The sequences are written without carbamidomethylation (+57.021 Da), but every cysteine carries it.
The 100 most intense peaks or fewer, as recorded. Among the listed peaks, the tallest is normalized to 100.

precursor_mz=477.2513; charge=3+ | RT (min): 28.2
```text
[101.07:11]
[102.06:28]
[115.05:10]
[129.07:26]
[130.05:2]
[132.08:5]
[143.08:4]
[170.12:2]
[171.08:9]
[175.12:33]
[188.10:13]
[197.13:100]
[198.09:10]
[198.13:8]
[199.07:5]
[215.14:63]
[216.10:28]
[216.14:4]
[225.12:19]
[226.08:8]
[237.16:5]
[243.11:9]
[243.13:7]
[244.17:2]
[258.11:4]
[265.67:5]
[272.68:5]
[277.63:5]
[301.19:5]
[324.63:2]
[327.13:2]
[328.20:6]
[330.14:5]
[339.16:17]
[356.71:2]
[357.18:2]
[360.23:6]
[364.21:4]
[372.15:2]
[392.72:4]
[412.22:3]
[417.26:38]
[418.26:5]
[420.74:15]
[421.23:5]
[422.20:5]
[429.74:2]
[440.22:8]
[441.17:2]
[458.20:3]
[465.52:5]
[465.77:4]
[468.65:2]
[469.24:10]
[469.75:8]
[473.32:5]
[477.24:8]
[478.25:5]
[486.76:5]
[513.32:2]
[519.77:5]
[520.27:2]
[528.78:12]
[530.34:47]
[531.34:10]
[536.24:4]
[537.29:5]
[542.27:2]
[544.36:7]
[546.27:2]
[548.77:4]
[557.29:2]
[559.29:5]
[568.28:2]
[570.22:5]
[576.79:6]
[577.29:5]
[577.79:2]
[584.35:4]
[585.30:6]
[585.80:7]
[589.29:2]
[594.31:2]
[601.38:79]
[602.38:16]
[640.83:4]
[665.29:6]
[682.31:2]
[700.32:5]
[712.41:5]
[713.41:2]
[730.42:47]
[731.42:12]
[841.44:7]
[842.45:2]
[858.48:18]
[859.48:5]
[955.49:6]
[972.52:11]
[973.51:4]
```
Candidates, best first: {"EINTNQEALK(+114.04)R": "very strong"}
Mods: a diglycine remnant of ubiquitin on K10; Molecular formula: C58H100N20O22; Calculated mass: 1428.7321 Da; Precursor mass error: -0.0 ppm; Intensity explained: 64%; Bond coverage: 9 of 10; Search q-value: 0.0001; From protein: V-type proton ATPase 116 kDa subunit a 1 (Atp6v0a1, Q9Z1G4); Position in protein: 110-120; Order taken from the database: E1-I2
Fragment ions:
m/z 601.38: y4
m/z 215.14: a2
m/z 530.34: y3
m/z 730.42: y5
m/z 417.26: y2
m/z 175.12: y1
m/z 216.10: internal NT
m/z 102.06: a1
m/z 225.12: b2-H2O
m/z 858.48: y6
m/z 339.16: b3-H2O
m/z 602.38: y4 iso1
m/z 420.74: y6-H2O++
m/z 188.10: internal NT-CO
m/z 731.42: y5 iso1
m/z 528.78: y8-NH3++
m/z 101.07: Q immonium
m/z 972.52: y7
m/z 531.34: y3 iso1
m/z 198.09: internal NT-H2O
m/z 243.11: internal NQ
m/z 440.22: b4-H2O
m/z 585.80: y9-NH3++
m/z 243.13: b2
m/z 955.49: y7-NH3
m/z 585.30: y9-H2O++
m/z 421.23: y6-H2O++ iso1
m/z 712.41: y5-H2O
m/z 859.48: y6 iso1
m/z 418.26: y2 iso1
m/z 301.19: y4++
m/z 537.29: y8++
m/z 265.67: y3++
m/z 486.76: y7++
m/z 330.14: internal NTN
m/z 700.32: b6
m/z 584.35: y4-NH3
m/z 216.14: a2 iso1
m/z 258.11: internal QE
m/z 458.20: internal NTNQ
m/z 682.31: b6-H2O
m/z 513.32: y3-NH3
m/z 429.74: y6++
m/z 357.18: b3
m/z 372.15: internal NQE
m/z 356.71: y5-H2O++
m/z 713.41: y5-H2O iso1
m/z 594.31: y9++

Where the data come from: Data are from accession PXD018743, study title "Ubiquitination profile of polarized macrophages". Taxon: Mus musculus. Sample details: material: macrophages; treatment: interleukin-4; extract: K-ε-GG ubiquitin remnant peptide enrichment. For digestion, trypsin was used. The mass spectrometer used was Q Exactive, with HCD as the fragmentation method.